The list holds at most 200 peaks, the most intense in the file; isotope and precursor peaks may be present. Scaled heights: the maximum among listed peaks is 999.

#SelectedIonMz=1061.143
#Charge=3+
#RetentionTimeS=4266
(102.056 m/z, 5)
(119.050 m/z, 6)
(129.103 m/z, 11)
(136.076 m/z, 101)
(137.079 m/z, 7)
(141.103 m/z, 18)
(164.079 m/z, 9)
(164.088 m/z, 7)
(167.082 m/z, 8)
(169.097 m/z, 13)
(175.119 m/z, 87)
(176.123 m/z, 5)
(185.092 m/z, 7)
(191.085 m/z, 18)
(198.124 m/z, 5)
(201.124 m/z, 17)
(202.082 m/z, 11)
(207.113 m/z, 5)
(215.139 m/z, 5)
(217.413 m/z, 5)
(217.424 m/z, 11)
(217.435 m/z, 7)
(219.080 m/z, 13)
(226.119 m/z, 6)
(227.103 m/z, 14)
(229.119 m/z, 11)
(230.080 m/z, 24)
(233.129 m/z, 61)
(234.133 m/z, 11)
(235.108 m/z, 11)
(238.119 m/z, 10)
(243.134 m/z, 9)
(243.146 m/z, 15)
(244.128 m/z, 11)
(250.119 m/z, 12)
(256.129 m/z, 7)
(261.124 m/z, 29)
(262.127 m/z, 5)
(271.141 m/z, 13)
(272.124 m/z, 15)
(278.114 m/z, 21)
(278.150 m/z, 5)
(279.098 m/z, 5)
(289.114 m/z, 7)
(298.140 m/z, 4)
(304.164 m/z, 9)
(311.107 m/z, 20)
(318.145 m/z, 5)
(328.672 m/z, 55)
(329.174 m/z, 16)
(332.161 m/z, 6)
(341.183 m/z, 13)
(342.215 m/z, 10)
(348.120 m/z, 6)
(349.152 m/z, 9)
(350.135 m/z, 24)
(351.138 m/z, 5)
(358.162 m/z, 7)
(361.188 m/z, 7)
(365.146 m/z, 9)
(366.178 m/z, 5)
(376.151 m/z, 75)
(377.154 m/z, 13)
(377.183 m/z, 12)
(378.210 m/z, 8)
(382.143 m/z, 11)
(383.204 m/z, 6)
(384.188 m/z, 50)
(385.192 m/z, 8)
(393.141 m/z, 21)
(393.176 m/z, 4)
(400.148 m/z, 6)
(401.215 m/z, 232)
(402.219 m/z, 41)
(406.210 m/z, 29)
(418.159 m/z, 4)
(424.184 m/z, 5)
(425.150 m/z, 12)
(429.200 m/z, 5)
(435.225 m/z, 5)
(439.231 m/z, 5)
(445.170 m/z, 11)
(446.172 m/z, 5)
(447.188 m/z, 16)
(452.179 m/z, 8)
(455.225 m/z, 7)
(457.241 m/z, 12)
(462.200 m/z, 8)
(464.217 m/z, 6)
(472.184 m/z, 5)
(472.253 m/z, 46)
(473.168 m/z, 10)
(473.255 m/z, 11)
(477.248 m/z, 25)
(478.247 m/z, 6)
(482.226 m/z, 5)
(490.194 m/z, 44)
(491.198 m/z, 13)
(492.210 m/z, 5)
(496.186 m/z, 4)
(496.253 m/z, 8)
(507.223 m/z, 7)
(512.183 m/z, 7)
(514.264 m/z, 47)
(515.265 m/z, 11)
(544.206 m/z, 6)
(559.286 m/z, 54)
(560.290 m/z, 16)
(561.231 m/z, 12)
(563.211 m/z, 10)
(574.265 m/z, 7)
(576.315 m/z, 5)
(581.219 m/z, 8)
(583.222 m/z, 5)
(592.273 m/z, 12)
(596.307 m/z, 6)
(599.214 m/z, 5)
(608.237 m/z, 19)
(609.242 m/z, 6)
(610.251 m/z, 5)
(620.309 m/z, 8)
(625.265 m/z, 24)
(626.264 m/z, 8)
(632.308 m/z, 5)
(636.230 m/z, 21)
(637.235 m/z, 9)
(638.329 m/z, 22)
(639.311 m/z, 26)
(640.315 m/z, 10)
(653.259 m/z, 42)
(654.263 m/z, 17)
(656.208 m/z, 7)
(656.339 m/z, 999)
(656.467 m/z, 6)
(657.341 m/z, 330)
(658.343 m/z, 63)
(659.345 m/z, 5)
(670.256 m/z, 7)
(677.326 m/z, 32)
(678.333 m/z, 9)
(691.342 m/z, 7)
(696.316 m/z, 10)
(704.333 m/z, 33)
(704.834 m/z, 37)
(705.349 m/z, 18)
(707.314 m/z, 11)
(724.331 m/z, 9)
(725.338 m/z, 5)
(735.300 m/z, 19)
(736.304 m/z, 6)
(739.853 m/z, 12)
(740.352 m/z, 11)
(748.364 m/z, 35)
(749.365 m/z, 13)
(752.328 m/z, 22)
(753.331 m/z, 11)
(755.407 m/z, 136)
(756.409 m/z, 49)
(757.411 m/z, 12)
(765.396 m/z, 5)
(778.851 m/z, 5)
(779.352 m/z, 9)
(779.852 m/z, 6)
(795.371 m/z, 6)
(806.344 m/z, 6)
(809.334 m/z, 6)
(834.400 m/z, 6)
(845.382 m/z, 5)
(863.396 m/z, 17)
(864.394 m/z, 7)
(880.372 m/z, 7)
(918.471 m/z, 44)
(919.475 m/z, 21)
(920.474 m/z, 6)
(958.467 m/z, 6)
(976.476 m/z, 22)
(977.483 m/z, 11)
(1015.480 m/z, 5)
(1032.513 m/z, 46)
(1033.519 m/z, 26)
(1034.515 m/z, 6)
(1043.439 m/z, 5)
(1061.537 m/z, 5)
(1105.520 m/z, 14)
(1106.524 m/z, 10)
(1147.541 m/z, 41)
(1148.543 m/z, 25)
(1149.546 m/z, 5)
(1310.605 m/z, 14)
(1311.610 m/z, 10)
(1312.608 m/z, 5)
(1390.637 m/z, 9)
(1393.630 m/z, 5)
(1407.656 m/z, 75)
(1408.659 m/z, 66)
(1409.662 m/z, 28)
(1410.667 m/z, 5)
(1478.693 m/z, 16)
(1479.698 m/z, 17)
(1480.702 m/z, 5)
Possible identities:
#1 GDVK(+114.04)YADIESSNYM(+15.99)APYDNYVPSAPER, confident
Chemical formula: C138H201N35O50S
Explained intensity: 88%
From protein: Platelet-derived growth factor receptor beta (PDGFRB, P09619)
Position in protein: 759-785
Protein's organism: Homo sapiens
Neutral mass: 3180.407 Da
Annotated peaks:
- 175.119: y1
- 304.164: y2
- 401.215: y3
- 472.253: y4
- 559.286: y5
- 656.339: y6
- 328.672: y6^2
- 755.407: y7
- 378.210: y7^2
- 918.471: y8
- 1032.513: y9
- 1147.541: y10
- 1310.605: y11
- 1407.656: y12
- 704.333: y12^2
- 1478.693: y13
- 739.853: y13^2
- 272.124: b3
- 514.264: b4
- 677.326: b5
- 748.364: b6
- 863.396: b7
- 976.476: b8
- 1105.520: b9
- 1393.630: b12
- 778.851: b13^2
- 383.204: y3-H2O
- 384.188: y3-NH3
- 455.225: y4-NH3
- 271.141: y5-H2O^2
- 638.329: y6-H2O
- 639.311: y6-NH3
- 1015.480: y9-NH3
- 1390.637: y12-NH3
- 496.253: b4-H2O
- 845.382: b7-H2O
- 958.467: b8-H2O
- 244.128: a3
- 141.103: int. AP-CO
- 167.082: int. PS-H2O
- 169.097: int. AP
- 185.092: int. PS
- 191.085: int. M(+15.99)A-CO
- 201.124: int. DI-CO
- 202.082: int. SN
- 207.113: int. YA-CO
- 215.139: int. IE-CO
- 219.080: int. M(+15.99)A
- 227.103: int. PE
- 229.119: int. DI
- 233.129: int. PY-CO
- 235.108: int. YA
- 238.119: int. PSA-H2O
- 243.134: int. IE
- 250.119: int. NY-CO
- 256.129: int. PSA
- 261.124: int. PY
- 278.114: int. NY
- 279.098: int. YD
- 289.114: int. SSN
- 298.140: int. APE
- 311.107: int. YM(+15.99)
- 332.161: int. APY
- 342.215: int. VK(+114.04)
- 350.135: int. YAD
- 358.162: int. DIE
- 365.146: int. SNY
- 376.151: int. PYD
- 377.183: int. NYV
- 382.143: int. YM(+15.99)A
- 393.141: int. YDN
- 406.210: int. K(+114.04)Y
- 418.159: int. ESSN
- 425.150: int. NYM(+15.99)
- 429.200: int. ADIE
- 447.188: int. APYD
- 452.179: int. SSNY
- 457.241: int. DVK(+114.04)
- 477.248: int. K(+114.04)YA
- 482.226: int. PSAPE
- 490.194: int. PYDN
- 492.210: int. DNYV
- 496.186: int. NYM(+15.99)A
- 512.183: int. SNYM(+15.99)
- 576.315: int. VK(+114.04)YA
- 592.273: int. K(+114.04)YAD
- 620.309: int. DVK(+114.04)Y
- 653.259: int. PYDNY
- 752.328: int. PYDNYV
- 102.056: imm E
- 136.076: imm Y
- 137.079: imm Y 13C
- 176.123: y1 13C
- 234.133: int. PY-CO 13C
- 262.127: int. PY 13C
- 329.174: y6^2 13C
- 351.138: int. YAD 13C
- 377.154: int. PYD 13C
- 385.192: y3-NH3 13C
- 402.219: y3 13C
- 473.255: y4 13C
- 478.247: int. K(+114.04)YA 13C
- 491.198: int. PYDN 13C
- 515.265: b4 13C
- 560.290: y5 13C
- 640.315: y6-NH3 13C
- 654.263: int. PYDNY 13C
- 657.341: y6 13C
- 658.343: y6 13C2
- 659.345: y6 13C3
- 678.333: b5 13C
- 704.834: y12^2 13C
- 740.352: y13^2 13C
- 749.365: b6 13C
- 753.331: int. PYDNYV 13C
- 756.409: y7 13C
- 757.411: y7 13C2
- 864.394: b7 13C
- 919.475: y8 13C
- 920.474: y8 13C2
- 977.483: b8 13C
- 1033.519: y9 13C
- 1034.515: y9 13C2
- 1106.524: b9 13C
- 1148.543: y10 13C
- 1149.546: y10 13C2
- 1311.610: y11 13C
- 1312.608: y11 13C2
- 1408.659: y12 13C
- 1409.662: y12 13C2
- 1410.667: y12 13C3
- 1479.698: y13 13C
- 1480.702: y13 13C2

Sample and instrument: Species: Homo sapiens. Sample conditions: strain: U2OS; material: cells; treatment: MG132 (proteasome inhibitor); dose: 10 µM; time: 4 h; medium: DMEM with 10% fetal bovine serum; extract: diGly (K-ε-GG) antibody enrichment; fraction: pool P2. The digestion used trypsin. How were the spectra acquired? On Q Exactive, using HCD.